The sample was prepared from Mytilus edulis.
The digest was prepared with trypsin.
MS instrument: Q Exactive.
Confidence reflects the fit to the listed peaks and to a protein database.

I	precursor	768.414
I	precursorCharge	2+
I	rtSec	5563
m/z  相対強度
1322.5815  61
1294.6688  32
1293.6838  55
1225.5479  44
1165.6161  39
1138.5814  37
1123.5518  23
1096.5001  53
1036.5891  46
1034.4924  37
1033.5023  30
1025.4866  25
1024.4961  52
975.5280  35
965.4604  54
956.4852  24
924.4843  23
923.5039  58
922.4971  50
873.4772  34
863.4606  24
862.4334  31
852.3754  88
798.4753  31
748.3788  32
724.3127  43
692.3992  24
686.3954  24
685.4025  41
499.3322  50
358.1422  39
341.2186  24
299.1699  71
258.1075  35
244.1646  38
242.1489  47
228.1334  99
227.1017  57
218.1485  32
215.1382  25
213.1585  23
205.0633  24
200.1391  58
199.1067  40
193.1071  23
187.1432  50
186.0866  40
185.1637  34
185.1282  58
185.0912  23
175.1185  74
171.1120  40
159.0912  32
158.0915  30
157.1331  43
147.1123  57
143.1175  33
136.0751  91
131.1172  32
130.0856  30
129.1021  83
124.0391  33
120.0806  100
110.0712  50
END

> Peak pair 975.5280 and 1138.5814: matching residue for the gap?
It works out to 163.0534, which fits tyrosine (Y) (residue mass 163.0633).

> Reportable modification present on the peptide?
Negative.

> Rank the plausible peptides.
NALVYLNNYNLPK 0.99

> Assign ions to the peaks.
- y1 +K, 147.1123
- y2 +P, 244.1646
- y7, 862.4334
- y8 +L, 975.5280
- y9 +Y, 1138.5814
- b2 +NA, 186.0866
- b3 +L, 299.1699
- y1-H2O, 129.1021
- y1-NH3, 130.0856
- a2, 158.0915
- imm. Y, 136.0751

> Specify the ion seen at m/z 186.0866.
m/z 186.0866 is identified as b2, representing the first 2 residues (NA), charge 1+.